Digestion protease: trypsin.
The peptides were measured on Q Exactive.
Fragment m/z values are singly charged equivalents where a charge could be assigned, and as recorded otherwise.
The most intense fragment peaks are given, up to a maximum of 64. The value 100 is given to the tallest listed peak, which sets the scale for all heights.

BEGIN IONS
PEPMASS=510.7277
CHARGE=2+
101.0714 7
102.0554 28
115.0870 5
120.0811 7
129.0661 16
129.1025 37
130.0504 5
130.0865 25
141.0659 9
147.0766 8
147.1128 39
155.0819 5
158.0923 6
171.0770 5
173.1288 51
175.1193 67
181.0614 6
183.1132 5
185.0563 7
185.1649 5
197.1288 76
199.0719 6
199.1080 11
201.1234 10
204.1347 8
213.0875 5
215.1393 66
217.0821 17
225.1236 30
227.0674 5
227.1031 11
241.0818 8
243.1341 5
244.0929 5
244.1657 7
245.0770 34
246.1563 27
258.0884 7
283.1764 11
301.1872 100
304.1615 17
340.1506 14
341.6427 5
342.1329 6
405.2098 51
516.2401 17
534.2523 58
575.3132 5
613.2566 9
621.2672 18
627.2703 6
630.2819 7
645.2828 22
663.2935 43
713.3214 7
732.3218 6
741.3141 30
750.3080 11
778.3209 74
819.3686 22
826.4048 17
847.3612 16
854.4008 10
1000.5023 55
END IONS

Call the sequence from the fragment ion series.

Neutral precursor mass: 1019.441 Da, from m/z 510.7277 at charge 2+.

y series, read from the C-terminus, beginning at water plus a proton (19.018):
y1 175.1193: +156.1015 = R
y2 304.1615: +129.0422 = E
y3 405.2098: +101.0483 = T
y4 534.2523: +129.0425 = E
y5 663.2935: +129.0412 = E
y6 778.3209: +115.0274 = D
Taking the last y ion from MH+ leaves 242.13 = tentatively E + L/I, or K + N, order unknown

The steps fix <242.13>DEETER, where a mass stands for residues that they leave open.

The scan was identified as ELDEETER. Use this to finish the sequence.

242.13 = EL (calculated 242.127)
The whole peptide comes to 1019.441 Da, against 1019.441 measured.

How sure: very high, 99%
Fragment assignments: y1 175.1193, y2 304.1615, y3 405.2098, y4 534.2523, y5 663.2935, y6 778.3209, b2 243.1341, y1-NH3 158.0923, y4-H2O 516.2401, y5-H2O 645.2828, b2-H2O 225.1236, b3-H2O 340.1506, a1 102.0554, a2 215.1393